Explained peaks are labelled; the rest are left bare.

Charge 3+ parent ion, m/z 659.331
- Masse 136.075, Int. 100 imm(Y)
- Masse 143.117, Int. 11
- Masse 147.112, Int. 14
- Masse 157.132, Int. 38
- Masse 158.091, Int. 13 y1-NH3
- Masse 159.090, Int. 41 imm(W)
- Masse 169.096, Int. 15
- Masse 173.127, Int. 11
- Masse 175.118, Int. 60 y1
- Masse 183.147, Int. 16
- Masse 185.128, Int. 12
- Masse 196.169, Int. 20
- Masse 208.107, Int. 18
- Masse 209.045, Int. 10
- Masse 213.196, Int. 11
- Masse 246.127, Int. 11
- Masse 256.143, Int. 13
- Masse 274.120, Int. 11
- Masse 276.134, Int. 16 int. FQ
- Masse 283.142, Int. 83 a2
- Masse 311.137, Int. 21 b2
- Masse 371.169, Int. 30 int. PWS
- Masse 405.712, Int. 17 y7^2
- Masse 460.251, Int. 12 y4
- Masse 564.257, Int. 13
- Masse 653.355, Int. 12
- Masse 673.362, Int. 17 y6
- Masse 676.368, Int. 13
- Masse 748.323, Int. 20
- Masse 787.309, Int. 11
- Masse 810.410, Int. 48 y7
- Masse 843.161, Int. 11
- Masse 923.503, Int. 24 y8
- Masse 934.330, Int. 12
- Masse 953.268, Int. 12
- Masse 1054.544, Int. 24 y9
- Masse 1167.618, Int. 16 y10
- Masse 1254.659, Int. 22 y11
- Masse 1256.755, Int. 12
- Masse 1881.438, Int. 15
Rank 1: YFQPWSIMLHNVGLDR 99%
PTMs: none
Cleavages seen: 9 of 15
Protein match: HipA-like C-terminal domain-containing protein (NITMOv2_1462, A0A0K2GAI4)
Position in protein: 255-270
Protein's organism: Nitrospira moscoviensis

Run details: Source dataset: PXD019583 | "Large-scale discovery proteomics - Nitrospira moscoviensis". The sample under study is from Nitrospira moscoviensis. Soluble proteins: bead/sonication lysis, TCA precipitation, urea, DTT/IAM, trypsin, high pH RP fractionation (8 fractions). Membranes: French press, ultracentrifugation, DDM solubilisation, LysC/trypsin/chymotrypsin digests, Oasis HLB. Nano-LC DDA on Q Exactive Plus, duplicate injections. Experimental condition: run type: fraction series; strain: M-1; genome: NZ_CP011801.1; material: cells; medium: NOB mineral salts medium with nitrite; setting: membrane bioreactor, steady state; extract: soluble protein fraction, high pH reversed-phase fractionated; fraction: high pH fraction 8. Proteolysis: trypsin.